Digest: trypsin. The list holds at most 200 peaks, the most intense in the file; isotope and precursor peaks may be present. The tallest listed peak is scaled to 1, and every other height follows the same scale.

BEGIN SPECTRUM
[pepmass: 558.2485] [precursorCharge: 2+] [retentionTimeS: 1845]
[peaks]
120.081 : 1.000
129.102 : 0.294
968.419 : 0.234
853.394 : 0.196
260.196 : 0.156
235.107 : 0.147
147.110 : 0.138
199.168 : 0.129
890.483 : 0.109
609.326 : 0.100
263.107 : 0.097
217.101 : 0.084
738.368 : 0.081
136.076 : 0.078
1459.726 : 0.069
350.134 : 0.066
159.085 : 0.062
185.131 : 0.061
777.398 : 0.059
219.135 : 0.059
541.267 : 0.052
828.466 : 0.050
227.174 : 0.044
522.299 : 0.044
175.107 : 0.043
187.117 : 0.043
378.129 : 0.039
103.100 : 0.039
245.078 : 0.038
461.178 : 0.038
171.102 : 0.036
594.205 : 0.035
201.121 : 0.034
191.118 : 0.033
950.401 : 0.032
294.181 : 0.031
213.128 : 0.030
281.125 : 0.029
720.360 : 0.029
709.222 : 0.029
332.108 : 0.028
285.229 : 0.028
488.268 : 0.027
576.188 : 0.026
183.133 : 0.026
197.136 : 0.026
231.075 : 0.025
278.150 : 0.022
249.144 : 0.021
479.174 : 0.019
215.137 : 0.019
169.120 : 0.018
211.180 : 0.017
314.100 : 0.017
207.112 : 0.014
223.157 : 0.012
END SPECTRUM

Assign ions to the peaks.
260.196 (y2); 522.299 (y4); 609.326 (y5); 738.368 (y6); 853.394 (y7); 968.419 (y8); 263.107 (b2); 378.129 (b3); 594.205 (b5); 129.102 (y1-H2O); 720.360 (y6-H2O); 950.401 (y8-H2O); 576.188 (b5-H2O); 235.107 (a2); 350.134 (a3); 245.078 (DE internal); 314.100 (DES-H2O internal); 332.108 (DES internal); 120.081 (imm F)

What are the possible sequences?
FDDESFDLK (confidence 99%)

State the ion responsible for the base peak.
The identity of the m/z 120.081 peak is imm F: the immonium ion of phenylalanine.

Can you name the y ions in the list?
y2, y4, y5, y6, y7 and y8.

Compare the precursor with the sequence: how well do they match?
The deviation from the calculated m/z of 558.2482 is +0.5 ppm.